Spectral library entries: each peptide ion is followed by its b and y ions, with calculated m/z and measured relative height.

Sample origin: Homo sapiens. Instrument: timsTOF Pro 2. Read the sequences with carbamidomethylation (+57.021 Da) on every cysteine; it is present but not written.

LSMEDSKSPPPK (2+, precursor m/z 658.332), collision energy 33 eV
244.166	420	y2
341.218	723	y3
438.271	972	y4
461.206	544	b4
525.303	234	y5
576.233	682	b5
653.398	489	y6
740.430	510	y7
855.457	496	y8
878.392	586	b8
984.500	62	y9
1115.540	510	y10
1202.572	999	y11

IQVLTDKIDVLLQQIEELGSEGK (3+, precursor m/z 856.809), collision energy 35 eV
204.134	318	y2
242.150	449	b2
333.177	229	y3
341.218	201	b3
420.209	489	y4
454.302	229	b4
456.282	271	b8++
477.230	758	y5
513.795	297	b9++
545.275	410	y10++
555.350	129	b5
563.329	300	b10++
590.314	208	y6
609.304	325	y11++
619.871	800	b11++
665.846	377	y12++
670.377	253	b6
676.413	714	b12++
719.357	260	y7
722.388	225	y13++
740.443	597	b13++
771.922	178	y14++
798.472	197	b7
804.472	788	b14++
848.400	999	y8
861.014	281	b15++
885.978	320	y16++
911.556	206	b8
925.535	136	b16++
961.484	973	y9
990.057	307	b17++
1007.539	309	y18++
1026.583	161	b9
1046.599	250	b18++
1058.063	292	y19++
1075.109	292	b19++
1089.542	510	y10
1114.605	234	y20++
1118.625	297	b20++
1125.651	234	b10
1164.139	400	y21++
1183.147	295	b21++
1211.657	164	b22++
1217.601	72	y11
1238.735	225	b11
1330.685	222	y12
1351.820	182	b12
1443.769	101	y13
1479.878	56	b13
1657.864	61	y15

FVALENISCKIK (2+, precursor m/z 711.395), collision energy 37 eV
247.144	623	b2
318.181	566	b3
388.292	398	y3
431.265	491	b4
548.323	336	y4
560.308	248	b5
635.354	685	y5
674.351	588	b6
748.439	513	y6
787.435	424	b7
862.482	999	y7
991.524	438	y8
1034.498	208	b9
1104.608	416	y9
1162.593	256	b10
1175.645	583	y10
1275.677	208	b11

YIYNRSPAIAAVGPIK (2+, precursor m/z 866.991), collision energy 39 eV
414.271	678	y4
513.340	999	y5
584.377	562	y6
710.362	937	b5
936.588	232	y10
1078.568	178	b9
1319.711	196	b12

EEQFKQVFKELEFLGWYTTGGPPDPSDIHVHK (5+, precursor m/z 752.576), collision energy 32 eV
284.172	351	y2
383.240	243	y3
387.151	330	b3
418.225	363	y7++
466.751	384	y8++
520.299	231	y4
524.265	345	y9++
534.219	111	b4
572.791	516	y10++
621.317	876	y11++
633.383	246	y5
647.327	444	b10++
649.828	297	y12++
662.314	171	b5
678.339	789	y13++
703.869	273	b11++
728.863	303	y14++
748.410	261	y6
768.391	339	b12++
779.386	999	y15++
790.373	150	b6
835.442	66	y7
841.925	273	b13++
860.918	375	y16++
889.441	96	b7
898.467	504	b14++
926.978	387	b15++
932.495	381	y8
982.469	219	y18++
1020.017	522	b16++
1036.510	315	b8
1047.522	150	y9
1101.549	156	b17++
1144.575	228	y10
1152.073	258	b18++
1164.605	198	b9
1241.627	87	y11
1356.671	39	b23++

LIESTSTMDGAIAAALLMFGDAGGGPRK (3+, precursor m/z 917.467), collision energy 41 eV
227.175	599	b2
356.218	552	b3
443.250	417	b4
544.298	337	b5
571.331	472	y6
631.330	346	b6
642.368	578	y7
732.377	485	b7
814.417	211	y9
822.948	282	y17++
858.467	417	y18++
863.418	89	b8
944.491	999	y20++
961.485	325	y10
978.445	274	b9
1010.011	712	y21++
1035.466	485	b10
1060.535	552	y22++
1092.526	194	y11
1104.051	350	y23++
1106.503	249	b11
1154.575	388	y24++
1198.091	354	y25++
1205.609	295	y12
1262.612	438	y26++
1318.694	148	y13
1389.731	400	y14
1460.768	169	y15
1531.805	388	y16

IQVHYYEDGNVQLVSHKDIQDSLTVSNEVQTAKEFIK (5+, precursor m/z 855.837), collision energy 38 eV
478.277	240	b4
532.311	634	y9++
536.308	230	y4
610.273	999	b10++
641.341	394	b5
653.854	577	y11++
659.807	687	b11++
664.403	96	y5
697.370	538	y12++
723.836	643	b12++
735.440	596	y6
746.904	610	y13++
780.378	504	b13++
797.428	471	y14++
804.404	255	b6
836.488	720	y7
853.970	303	y15++
897.486	413	y16++
933.446	365	b7
954.999	523	y17++
964.546	480	y8
1006.005	437	b17++
1019.029	653	y18++
1063.519	96	b18++
1063.615	437	y9
1105.495	312	b9
1120.061	572	b19++
1219.538	365	b10
1306.700	317	y11
1318.606	149	b11
1441.720	106	b25++
1446.665	154	b12
1542.257	384	b27++
1559.749	130	b13

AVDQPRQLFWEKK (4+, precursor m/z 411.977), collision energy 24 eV
275.208	747	y2
404.250	526	y3
590.330	852	y4
616.351	999	y9++
621.325	452	b10++
737.398	620	y5
908.495	925	b8
978.541	789	y7

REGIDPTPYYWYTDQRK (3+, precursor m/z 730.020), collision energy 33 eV
286.151	349	b2
303.214	334	y2
343.172	220	b3
385.196	401	b7++
405.709	999	y6++
431.272	410	y3
433.722	334	b8++
456.257	267	b4
498.749	313	y7++
515.254	331	b9++
546.299	337	y4
571.283	706	b5
580.280	809	y8++
596.785	346	b10++
647.347	316	y5
668.336	281	b6
689.825	275	b11++
710.338	738	y10++
769.384	940	b7
771.357	188	b12++
809.388	384	y12++
810.410	779	y6
821.880	325	b13++
866.902	258	y13++
996.490	246	y7
1016.476	349	y16++
1029.500	416	b9
1159.553	70	y8
1192.563	270	b10
1322.616	372	y9
1378.643	176	b11
1419.669	85	y10
1541.706	188	b12

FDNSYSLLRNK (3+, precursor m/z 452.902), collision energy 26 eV
261.156	54	y2
417.257	342	y3
447.264	162	y7++
490.780	299	y8++
530.341	703	y4
547.801	999	y9++
605.315	677	y10++
643.425	327	y5
730.457	590	y6
893.520	245	y7
980.552	281	y8

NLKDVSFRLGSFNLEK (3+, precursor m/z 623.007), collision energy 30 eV
276.155	174	y2
471.256	203	b4
649.349	339	y11++
698.883	536	y12++
739.891	409	b13++
756.396	609	y13++
796.433	266	b14++
820.444	999	y14++
860.954	441	b15++
1073.610	250	b9